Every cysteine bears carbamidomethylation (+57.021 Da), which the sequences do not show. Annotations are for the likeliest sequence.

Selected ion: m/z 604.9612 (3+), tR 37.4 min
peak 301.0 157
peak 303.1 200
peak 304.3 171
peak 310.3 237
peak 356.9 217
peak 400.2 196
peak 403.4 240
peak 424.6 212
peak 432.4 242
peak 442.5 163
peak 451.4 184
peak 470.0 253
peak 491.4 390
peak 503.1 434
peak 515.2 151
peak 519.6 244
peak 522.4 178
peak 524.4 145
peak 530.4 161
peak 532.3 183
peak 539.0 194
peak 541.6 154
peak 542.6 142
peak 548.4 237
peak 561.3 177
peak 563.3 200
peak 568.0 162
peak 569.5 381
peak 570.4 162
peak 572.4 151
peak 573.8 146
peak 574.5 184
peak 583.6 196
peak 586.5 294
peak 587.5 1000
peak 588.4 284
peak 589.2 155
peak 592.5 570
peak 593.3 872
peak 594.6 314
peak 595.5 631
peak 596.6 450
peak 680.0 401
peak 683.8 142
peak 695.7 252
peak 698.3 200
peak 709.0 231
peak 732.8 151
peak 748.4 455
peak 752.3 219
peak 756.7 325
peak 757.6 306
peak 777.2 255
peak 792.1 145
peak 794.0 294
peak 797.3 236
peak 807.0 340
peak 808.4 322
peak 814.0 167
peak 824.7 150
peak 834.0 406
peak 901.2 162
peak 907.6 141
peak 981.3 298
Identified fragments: y2 +YK = 310.3; y4 +VL = 522.4; y7 +ANT = 808.4; y10^2 +M(ox)VE = 592.5; y13^2 +VDD = 756.7; b3 +SNV = 301.0; b4 +V = 400.2; b5 +D = 515.2; b7 +DM(ox) = 777.2; b9^2 +VE = 503.1; b10^2 +A = 539.0; b14^2 = 752.3; b15^2 +Y = 834.0
Top hit: SNVVDDM(ox)VEANTVLYK - 99%
Matched intensity: 21%; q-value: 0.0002; Observed mass: 1811.862 Da; Stretches of unproven order: S1-V3, V8-E9, N11-T12, V13-L14

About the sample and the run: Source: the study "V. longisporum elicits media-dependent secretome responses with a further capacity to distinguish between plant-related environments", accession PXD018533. Biological source: Verticillium longisporum. Experimental condition: strain: Vl43; material: culture supernatant (exoproteome); medium: simulated xylem medium; time: 4 days in test medium after 4 days pre-culture. The enzyme used for digestion was trypsin. The peptide ions were fragmented by CID; the mass spectrometer was LTQ Orbitrap Velos. Fragment m/z values are accurate only to about 0.5.